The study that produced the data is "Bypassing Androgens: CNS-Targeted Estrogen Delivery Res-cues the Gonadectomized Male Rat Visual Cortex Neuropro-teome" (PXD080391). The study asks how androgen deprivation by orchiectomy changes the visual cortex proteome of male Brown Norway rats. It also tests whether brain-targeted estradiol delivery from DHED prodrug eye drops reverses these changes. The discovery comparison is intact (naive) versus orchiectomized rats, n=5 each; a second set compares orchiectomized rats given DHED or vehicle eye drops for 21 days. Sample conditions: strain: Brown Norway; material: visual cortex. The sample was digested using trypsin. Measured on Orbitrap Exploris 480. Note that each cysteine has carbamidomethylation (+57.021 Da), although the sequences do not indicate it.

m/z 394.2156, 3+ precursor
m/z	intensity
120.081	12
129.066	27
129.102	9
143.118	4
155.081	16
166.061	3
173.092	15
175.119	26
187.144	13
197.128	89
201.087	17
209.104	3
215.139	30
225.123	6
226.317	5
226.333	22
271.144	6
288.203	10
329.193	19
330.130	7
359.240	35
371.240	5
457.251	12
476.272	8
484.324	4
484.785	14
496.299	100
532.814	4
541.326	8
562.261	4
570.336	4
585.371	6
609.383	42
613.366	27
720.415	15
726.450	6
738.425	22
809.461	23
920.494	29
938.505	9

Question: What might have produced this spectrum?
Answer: EIEAEIHALR
Estimated confidence: firm, 99%

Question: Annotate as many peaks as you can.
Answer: 173.092: internal-EA-28, 175.119: y1, 201.087: internal-EA, 209.104: internal-HA, 215.139: a2, 225.123: b2-18, 288.203: y2, 330.130: internal-EAE, 359.240: y3, 496.299: y4, 609.383: y5, 720.415: y6-18, 738.425: y6, 809.461: y7, 920.494: y8-18, 938.505: y8
Probably co-isolated: TIRLELQGPR (3+, m/z 394.90): 329.193: y3, 371.240: b3, 457.251: y4, 484.324: b4, 570.336: y5, 613.366: b5, 726.450: b6